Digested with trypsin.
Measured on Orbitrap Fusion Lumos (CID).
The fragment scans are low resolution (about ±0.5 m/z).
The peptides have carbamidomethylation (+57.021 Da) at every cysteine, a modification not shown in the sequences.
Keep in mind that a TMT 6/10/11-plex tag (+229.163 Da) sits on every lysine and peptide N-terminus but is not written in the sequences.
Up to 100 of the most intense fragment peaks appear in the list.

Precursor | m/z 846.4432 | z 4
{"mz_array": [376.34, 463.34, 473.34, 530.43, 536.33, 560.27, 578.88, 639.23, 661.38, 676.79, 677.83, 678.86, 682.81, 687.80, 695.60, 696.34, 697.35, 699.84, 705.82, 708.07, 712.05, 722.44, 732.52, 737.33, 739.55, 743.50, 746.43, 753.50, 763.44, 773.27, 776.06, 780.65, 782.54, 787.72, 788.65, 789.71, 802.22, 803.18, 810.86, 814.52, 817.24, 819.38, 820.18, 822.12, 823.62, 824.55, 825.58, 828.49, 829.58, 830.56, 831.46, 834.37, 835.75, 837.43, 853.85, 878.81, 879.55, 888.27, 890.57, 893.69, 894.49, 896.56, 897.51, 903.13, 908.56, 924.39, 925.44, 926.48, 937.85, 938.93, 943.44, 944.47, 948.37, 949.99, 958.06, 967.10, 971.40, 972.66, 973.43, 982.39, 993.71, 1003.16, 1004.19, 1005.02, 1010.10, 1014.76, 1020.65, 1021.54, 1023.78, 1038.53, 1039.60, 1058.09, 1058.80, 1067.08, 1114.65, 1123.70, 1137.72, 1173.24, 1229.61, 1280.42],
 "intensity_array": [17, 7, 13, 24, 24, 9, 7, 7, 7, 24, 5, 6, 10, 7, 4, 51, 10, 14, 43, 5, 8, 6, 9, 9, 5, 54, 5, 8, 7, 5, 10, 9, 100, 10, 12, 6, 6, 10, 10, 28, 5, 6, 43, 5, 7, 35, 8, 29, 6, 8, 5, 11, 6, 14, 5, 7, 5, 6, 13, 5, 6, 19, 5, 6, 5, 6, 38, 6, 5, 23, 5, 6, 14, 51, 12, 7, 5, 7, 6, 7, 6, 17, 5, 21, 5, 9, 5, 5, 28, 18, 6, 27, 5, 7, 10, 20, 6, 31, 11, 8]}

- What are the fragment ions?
  376.34 y1 +K
536.33 y2 +C
696.34 y3 +C
824.55 y4 +Q
925.44 y5 +T
1038.53 y6 +L
1137.72 y7 +V
1005.02 y16++
722.44 b4
967.10 b16++
1023.78 b17++ +L
1067.08 b18++ +S
712.05 b18+++
1123.70 b19++ +L
1173.24 b20++ +V
782.54 b20+++
1229.61 b21++ +L
820.18 b21+++
949.99 b24+++ +TQC
1021.54 y6-NH3
958.06 b16-H2O++
1014.76 b17-H2O++
1058.09 b18-H2O++
1114.65 b19-H2O++ or b8-NH3
697.35 y3 13C
825.58 y4 13C
926.48 y5 13C
1039.60 y6 13C

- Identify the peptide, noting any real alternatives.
  1. HEILQSHGQDAELSGTLSLVLTQCCK	secure

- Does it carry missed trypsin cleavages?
  No.

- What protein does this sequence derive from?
  E3 ubiquitin-protein transferase RMND5A (RMND5A, Q9H871), residues 41 to 66.

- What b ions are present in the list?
  b4, b16, b17, b18, b19, b20, b21 and b24.